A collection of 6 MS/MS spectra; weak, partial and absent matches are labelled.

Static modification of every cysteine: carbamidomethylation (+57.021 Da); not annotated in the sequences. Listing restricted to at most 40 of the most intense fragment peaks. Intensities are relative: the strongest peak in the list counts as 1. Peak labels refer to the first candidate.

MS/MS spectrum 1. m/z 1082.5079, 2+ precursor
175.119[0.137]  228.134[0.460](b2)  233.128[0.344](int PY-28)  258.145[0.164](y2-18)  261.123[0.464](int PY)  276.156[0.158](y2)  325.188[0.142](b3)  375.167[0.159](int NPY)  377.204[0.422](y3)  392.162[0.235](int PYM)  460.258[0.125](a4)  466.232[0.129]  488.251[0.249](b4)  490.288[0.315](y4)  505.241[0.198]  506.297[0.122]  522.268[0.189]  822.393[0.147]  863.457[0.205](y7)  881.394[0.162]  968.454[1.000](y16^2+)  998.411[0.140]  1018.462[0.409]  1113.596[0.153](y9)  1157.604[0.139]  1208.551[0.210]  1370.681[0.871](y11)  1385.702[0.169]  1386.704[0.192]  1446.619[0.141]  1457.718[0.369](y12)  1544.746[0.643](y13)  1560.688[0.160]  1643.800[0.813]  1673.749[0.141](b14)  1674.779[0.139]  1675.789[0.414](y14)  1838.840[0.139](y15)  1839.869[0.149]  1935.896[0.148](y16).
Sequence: INPYMSSPCHIEMILTEK selected as M+1 (strong, 90%)
Elemental formula: C94H151N23O29S3
Source protein: Large ribosomal subunit protein uL22 (RPL17, P18621)
Residues: 136-153

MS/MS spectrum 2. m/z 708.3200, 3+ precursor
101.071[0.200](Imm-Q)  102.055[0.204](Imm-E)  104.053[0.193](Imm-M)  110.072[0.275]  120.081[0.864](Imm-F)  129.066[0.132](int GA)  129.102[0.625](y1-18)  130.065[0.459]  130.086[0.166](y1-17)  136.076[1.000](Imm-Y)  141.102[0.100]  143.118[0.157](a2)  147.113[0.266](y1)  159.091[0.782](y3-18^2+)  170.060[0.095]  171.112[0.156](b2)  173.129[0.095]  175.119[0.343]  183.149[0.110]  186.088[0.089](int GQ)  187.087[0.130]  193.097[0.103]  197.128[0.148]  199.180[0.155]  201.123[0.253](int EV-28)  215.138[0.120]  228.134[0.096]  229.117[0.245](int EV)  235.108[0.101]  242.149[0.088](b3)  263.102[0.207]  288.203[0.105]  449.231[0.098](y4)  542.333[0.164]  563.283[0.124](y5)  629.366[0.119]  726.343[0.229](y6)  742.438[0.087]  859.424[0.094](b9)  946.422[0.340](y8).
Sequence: LGAGQFGEVWMGYYNNSTK selected as M+1 (weak, 55%); LGAGQ(+0.98)FGEVWMGYYNNSTK (very weak, 35%)
The extra dalton could be deamidation or an isotope peak.
Source protein: Tyrosine-protein kinase Lyn (LYN, P07948)
Residues: 253-271

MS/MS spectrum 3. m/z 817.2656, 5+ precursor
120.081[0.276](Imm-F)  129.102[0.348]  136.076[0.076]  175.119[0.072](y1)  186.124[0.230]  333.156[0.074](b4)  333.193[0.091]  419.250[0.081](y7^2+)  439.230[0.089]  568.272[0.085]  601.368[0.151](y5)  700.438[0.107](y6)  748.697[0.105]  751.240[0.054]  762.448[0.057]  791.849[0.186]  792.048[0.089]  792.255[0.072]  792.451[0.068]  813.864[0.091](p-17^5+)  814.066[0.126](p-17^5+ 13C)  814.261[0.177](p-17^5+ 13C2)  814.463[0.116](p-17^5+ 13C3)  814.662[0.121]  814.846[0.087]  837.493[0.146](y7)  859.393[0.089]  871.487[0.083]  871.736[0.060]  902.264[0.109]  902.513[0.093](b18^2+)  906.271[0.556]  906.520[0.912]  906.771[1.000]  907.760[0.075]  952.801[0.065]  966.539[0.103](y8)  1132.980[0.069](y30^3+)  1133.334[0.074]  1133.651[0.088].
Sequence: GAFGKPQGTVARVHIGQVIMSIRTKLQNKEHVIEALR (weak, 60%); none of these (weak, 40%)

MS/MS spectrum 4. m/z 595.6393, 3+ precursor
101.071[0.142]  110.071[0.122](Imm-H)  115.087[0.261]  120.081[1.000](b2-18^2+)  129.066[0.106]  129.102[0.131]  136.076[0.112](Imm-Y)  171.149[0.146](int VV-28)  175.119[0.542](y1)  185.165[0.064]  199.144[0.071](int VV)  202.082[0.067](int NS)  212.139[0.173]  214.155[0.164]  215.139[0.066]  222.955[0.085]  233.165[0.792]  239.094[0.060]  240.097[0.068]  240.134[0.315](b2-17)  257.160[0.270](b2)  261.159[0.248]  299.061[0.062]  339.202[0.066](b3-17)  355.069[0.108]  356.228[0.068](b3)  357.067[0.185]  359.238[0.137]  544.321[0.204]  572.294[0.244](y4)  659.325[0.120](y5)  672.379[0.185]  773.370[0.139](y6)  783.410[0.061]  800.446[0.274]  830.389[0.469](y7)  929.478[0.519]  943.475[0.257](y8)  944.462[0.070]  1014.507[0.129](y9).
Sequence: VR(+0.98)VVDNSALGNSPYHR (strong, 90%); VRVVDN(+0.98)SALGNSPYHR (very weak, 10%)
Too few site-determining ions to place the modification firmly.
Elemental formula: C76H121N25O25
Source protein: Large ribosomal subunit protein uL14m (MRPL14, Q6P1L8)
Residues: 38-53
Probably mixed in: FLEQQNAALR/2 at m/z 595.32, with b2 261.159, y3 359.238, y5 544.321, y6 672.379, y8 929.478

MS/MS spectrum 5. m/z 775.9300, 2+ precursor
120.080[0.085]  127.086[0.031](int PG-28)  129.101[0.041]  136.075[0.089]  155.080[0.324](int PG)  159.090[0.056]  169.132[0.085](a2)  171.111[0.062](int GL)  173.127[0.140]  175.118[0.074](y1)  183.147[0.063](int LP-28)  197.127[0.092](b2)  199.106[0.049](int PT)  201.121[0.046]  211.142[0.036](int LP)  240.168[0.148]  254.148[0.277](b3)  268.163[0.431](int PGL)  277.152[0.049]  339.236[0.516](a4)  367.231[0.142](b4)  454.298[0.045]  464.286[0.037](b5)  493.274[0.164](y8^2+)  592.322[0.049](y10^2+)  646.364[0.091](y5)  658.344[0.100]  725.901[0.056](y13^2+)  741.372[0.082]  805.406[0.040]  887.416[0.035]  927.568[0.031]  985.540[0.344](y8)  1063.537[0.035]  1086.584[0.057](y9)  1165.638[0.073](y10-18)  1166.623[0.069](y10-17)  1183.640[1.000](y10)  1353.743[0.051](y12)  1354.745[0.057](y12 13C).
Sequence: VPGLPTPIENMILR selected as M+1 (strong, 90%)
Elemental formula: C70H120N18O19S
Source protein: Pre-mRNA-processing-splicing factor 8 (PRPF8, Q6P2Q9)
Residues: 728-741

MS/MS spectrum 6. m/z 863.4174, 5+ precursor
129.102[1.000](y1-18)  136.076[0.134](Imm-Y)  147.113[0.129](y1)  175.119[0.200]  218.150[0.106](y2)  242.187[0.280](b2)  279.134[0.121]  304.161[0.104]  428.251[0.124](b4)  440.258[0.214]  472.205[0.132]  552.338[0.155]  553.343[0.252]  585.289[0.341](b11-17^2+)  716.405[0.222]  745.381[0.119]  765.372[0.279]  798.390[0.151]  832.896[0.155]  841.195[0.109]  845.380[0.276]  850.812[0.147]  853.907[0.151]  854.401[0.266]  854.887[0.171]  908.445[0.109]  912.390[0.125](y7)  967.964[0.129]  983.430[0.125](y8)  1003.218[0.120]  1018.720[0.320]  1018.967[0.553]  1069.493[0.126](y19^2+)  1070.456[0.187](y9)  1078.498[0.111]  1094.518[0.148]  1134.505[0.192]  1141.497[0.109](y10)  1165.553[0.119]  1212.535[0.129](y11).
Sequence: LKGELESSDQVREHTSHLEAELEKHM(+15.99)AAASAECQNYAK (strong, 90%)
Elemental formula: C179H286N54O66S2
Source protein: Ribosome-binding protein 1 (RRBP1, Q9P2E9)
Residues: 1184-1221

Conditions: The sample under study is from Homo sapiens. Digestion of the proteins employed trypsin. Fragmentation: HCD.